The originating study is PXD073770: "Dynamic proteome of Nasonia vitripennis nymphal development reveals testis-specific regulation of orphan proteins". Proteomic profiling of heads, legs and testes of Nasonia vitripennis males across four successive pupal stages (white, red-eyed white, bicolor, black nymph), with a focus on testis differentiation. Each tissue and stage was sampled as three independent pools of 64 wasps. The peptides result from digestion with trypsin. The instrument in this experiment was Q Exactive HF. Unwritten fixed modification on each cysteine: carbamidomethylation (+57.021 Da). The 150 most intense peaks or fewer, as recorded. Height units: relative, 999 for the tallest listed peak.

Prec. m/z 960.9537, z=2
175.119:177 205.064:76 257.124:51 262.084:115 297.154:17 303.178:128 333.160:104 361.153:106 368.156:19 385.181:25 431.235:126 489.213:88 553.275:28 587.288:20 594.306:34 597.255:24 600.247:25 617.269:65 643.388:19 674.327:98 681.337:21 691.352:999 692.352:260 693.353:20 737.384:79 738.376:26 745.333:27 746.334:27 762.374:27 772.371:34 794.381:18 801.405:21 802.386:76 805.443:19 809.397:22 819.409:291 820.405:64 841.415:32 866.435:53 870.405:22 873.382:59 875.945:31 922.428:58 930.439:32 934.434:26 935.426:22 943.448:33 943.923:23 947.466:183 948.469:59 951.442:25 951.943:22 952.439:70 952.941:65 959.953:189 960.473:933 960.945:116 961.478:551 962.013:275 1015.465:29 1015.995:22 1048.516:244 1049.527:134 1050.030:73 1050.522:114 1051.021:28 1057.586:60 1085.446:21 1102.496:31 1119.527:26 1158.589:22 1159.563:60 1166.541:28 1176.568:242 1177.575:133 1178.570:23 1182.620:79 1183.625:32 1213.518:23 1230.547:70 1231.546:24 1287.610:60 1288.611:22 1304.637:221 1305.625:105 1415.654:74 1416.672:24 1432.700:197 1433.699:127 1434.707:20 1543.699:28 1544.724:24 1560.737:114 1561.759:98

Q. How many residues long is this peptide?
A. Its length is 16 residues.

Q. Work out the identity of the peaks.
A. 175.119 (y1), 303.178 (y2), 431.235 (y3), 594.306 (y4), 691.352 (y5), 819.409 (y6), 947.466 (y7), 1048.516 (y8), 1176.568 (y9), 1304.637 (y10), 1432.700 (y11), 1560.737 (y12), 205.064 (b2), 262.084 (b3), 361.153 (b4), 489.213 (b5), 617.269 (b6), 745.333 (b7), 873.382 (b8), 1102.496 (b10), 1230.547 (b11), 674.327 (y5-NH3), 802.386 (y6-NH3), 930.439 (y7-NH3), 1159.563 (y9-NH3), 1287.610 (y10-NH3), 1415.654 (y11-NH3), 1543.699 (y12-NH3), 772.371 (y12-NH3 2+), 297.154 (b4-CH4SO), 553.275 (b6-CH4SO), 600.247 (b6-NH3), 1213.518 (b11-NH3), 333.160 (a4), 952.439 (p-NH3 2+), 960.945 (p 2+), 257.124 (int QQ), 385.181 (int QQQ), 692.352 (y5 isotope), 693.353 (y5 2nd isotope), 820.405 (y6 isotope), 948.469 (y7 isotope), 952.941 (p-NH3 2+ isotope), 1049.527 (y8 isotope), 1050.522 (y8 2nd isotope), 1177.575 (y9 isotope), 1178.570 (y9 2nd isotope), 1231.546 (b11 isotope), 1288.611 (y10-NH3 isotope), 1433.699 (y11 isotope), 1434.707 (y11 2nd isotope)

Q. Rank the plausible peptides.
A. M[Oxidation]GGVQQQQTQQPYQQR - very high, 99%